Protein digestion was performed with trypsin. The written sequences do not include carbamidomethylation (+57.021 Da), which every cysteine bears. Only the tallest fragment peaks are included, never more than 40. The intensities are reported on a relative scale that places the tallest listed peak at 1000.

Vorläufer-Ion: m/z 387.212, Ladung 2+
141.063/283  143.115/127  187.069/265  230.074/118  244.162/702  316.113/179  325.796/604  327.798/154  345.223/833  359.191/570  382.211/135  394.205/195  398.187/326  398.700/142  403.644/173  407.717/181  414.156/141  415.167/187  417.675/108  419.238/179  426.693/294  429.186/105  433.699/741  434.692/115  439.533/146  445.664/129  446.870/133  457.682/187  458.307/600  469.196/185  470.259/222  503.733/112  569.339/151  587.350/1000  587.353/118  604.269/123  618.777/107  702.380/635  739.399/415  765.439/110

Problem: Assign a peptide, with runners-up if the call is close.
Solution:
1. ADELGIR (high)

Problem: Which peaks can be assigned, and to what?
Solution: {"187.069": "b2", "316.113": "b3", "345.223": "y3", "458.307": "y4", "569.339": "y5-H2O", "587.350": "y5", "702.380": "y6"}

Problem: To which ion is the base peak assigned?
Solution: The ion observed at m/z 587.350 is y5. It represents the last 5 residues (ELGIR), charge 1+.

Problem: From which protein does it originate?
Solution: Large ribosomal subunit protein eL32 (rpl32e, A0A1N5W095), residues 123 to 129.

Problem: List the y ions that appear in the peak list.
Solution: y3, y4, y5 and y6.